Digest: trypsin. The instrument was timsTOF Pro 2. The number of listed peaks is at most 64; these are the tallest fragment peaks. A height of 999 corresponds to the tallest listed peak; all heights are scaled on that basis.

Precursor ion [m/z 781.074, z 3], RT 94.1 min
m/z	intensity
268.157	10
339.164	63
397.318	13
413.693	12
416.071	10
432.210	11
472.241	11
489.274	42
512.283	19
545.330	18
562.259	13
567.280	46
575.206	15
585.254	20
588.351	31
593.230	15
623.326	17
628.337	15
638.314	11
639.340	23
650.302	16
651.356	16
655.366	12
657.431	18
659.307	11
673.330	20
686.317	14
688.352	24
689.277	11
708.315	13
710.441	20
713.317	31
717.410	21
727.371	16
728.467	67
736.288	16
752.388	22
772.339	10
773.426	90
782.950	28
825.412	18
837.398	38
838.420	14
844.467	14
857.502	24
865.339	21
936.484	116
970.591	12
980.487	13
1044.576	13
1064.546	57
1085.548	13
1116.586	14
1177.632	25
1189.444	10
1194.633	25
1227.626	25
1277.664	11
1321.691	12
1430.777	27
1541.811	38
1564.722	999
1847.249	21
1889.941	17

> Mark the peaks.
y(5) 489.274 | y(6) +V 588.351 | y(9) +GGA 773.426 | y(10) +Y 936.484 | y(11) +Q 1064.546 | y(12) +L 1177.632 | y(19) 1889.941 | b(3) +(-17.03)-QVQ 339.164 | b(5) +LD 567.280 | b(6) +A 638.314 | b(8) +QA 837.398 | b(12) 1277.664

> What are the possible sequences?
(-17.03)-QVQLDAQAAQQLQYGGAVGTVGR
Est. probability: 99%
Likely interfering peptide: ENAYDLEANLAVLK [z=2] - y(6) 657.431 | y(7) 728.467 | y(8) 857.502 | y(9) 970.591